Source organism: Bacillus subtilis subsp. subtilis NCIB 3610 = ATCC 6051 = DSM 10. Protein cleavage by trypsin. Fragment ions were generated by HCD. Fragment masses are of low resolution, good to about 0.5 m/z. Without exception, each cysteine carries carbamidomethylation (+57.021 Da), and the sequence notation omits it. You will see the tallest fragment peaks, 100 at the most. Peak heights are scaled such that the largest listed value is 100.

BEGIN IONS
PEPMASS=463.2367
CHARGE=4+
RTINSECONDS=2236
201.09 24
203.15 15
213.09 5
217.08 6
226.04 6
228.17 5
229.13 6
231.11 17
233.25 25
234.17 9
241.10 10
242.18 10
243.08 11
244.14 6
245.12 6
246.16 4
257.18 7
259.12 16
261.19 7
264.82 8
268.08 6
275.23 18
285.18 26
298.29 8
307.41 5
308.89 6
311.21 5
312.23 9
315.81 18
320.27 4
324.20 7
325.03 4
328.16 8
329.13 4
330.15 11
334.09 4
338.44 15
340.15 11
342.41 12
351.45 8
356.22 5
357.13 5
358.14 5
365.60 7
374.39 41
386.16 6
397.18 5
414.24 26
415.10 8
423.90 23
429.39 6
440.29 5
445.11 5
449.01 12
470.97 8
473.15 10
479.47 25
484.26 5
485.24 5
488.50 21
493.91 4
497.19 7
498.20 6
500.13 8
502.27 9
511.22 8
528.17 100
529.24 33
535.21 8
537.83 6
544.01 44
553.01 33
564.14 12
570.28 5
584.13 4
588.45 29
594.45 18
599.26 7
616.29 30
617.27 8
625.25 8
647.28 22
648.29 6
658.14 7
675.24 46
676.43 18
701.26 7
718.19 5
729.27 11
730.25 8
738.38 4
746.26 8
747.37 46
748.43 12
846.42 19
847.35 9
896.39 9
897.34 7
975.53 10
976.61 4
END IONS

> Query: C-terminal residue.
K, that is, lysine.

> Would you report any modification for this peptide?
None.

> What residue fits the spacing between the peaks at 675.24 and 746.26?
The two peaks differ by 71.02; this matches alanine (A), residue mass 71.04.

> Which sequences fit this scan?
RQENFAEEVMNQVKK (prob. 0.99)

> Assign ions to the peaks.
268.08 (b2-NH3); 275.23 (y2); 285.18 (b2); 356.22 (y3-H2O); 374.39 (y3 or y6²⁺); 386.16 (a3); 397.18 (b3-NH3); 414.24 (b3); 415.10 (b3 iso1); 423.90 (y7²⁺); 484.26 (y4-H2O); 485.24 (y4-NH3); 488.50 (y8²⁺); 502.27 (y4); 511.22 (b4-NH3); 528.17 (b4); 529.24 (b4 iso1); 553.01 (y9²⁺); 588.45 (y10²⁺); 616.29 (y5); 617.27 (y5 iso1); 647.28 (a5); 675.24 (b5); 676.43 (b5 iso1); 729.27 (b6-NH3 or y6-H2O); 746.26 (b6); 747.37 (y6); 748.43 (y6 iso1); 846.42 (y7); 975.53 (y8); 976.61 (y8 iso1)